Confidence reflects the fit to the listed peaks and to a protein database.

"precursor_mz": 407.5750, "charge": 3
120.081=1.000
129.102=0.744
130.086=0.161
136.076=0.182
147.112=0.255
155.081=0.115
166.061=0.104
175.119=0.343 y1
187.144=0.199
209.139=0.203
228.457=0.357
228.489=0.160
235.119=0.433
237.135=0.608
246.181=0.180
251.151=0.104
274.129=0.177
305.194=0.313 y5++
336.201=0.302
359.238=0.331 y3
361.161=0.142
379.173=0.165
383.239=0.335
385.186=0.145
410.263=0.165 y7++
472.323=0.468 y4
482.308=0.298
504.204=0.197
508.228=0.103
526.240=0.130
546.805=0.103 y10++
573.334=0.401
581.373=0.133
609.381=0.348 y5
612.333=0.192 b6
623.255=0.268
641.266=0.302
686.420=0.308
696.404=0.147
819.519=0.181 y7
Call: KGDTPLHIAIR
Estimated confidence: 99%
PTMs: none
Calculated mass: 1219.7037 Da
Error: -0.4 ppm
Backbone bonds with an ion: 6 of 10
Organism: Homo sapiens
Measured neutral mass: 1219.703 Da
Probably mixed in: HPGSFDVVHVK (3+), giving 147.112 [y1], 235.119 [b2], 246.181 [y2], 379.173 [b4], 383.239 [y3], 482.308 [y4], 526.240 [b5], 581.373 [y5], 641.266 [b6], 696.404 [y6]

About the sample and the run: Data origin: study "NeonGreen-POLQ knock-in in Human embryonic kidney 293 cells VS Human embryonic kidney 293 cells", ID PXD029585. Species of origin: Homo sapiens. The protease here was trypsin. Spectra were acquired by HCD fragmentation; the instrument was Orbitrap Exploris 480.